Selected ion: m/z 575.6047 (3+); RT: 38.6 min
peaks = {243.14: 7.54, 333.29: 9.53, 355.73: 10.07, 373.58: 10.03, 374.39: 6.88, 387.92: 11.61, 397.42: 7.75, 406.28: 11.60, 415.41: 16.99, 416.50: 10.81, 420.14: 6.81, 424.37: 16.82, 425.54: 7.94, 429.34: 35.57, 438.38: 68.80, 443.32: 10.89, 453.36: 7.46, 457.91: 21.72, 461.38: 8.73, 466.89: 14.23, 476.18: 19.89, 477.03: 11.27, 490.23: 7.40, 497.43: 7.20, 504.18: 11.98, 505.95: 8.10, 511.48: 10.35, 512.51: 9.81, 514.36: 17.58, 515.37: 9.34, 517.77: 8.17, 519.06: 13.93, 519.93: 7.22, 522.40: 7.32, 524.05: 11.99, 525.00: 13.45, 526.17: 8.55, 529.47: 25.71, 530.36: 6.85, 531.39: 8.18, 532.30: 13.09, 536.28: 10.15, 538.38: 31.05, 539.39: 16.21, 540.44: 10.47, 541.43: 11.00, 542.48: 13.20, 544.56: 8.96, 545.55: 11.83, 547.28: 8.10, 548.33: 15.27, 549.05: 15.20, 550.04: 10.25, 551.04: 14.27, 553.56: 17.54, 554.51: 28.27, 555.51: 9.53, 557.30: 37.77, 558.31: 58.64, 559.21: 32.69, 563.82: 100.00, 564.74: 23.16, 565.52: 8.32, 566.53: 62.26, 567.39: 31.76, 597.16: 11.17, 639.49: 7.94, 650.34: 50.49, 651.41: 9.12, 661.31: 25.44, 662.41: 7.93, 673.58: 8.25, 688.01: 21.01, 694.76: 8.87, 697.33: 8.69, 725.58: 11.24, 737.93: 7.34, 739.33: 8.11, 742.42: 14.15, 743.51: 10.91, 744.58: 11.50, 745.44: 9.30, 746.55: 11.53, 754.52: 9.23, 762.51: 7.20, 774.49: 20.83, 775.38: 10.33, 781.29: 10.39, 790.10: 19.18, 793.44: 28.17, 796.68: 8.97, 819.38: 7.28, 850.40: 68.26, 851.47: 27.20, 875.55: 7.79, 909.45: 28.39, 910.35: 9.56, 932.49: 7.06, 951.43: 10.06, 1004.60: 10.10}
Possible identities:
1) IREDM(+15.99)LTGE(+14.02)SDDVSK, 90%
PTMs: oxidation on M5 and methylation on E9 | Molecular formula: C69H117N19O30S | Backbone bonds with an ion: 10 of 14
Fragment assignments:
b7 2+: 438.38
y8: 850.40
y6: 650.34
b7-H2O 2+: 429.34
b9 2+: 538.38
y7: 793.44
y8 isotope: 851.47
b5: 661.31
b6: 774.49
y9 2+: 476.18
b14 2+: 790.10
b4: 514.36
b8 2+: 466.89
b6 2+: 387.92
b13 2+: 746.55
b6 isotope: 775.38
y9: 951.43
y3: 333.29
y6 isotope: 651.41
b11 2+: 639.49
b5 isotope: 662.41
b7: 875.55
y7 2+: 397.42
b8: 932.49

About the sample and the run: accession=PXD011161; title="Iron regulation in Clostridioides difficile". Species of origin: Clostridioides difficile 050-P50-2011. The study examines how Clostridioides difficile adapts to iron limitation and what role the ferric uptake regulator Fur plays, using transcriptomics, proteomics and metabolomics. Wild type and a fur mutant were grown in minimal medium with low (0.2 µM) or high (15 µM) iron and harvested in exponential phase. Sample conditions: material: cells (cytoplasmic proteome); genotype: wild type; treatment: low iron; dose: 0.2 µM iron; time: exponential growth phase; medium: Clostridium difficile minimal medium (CDMM). Protein cleavage by trypsin. The instrument was LTQ Orbitrap Elite, and the fragmentation method was CID. Low-resolution MS/MS; allow 0.5 m/z on fragment masses.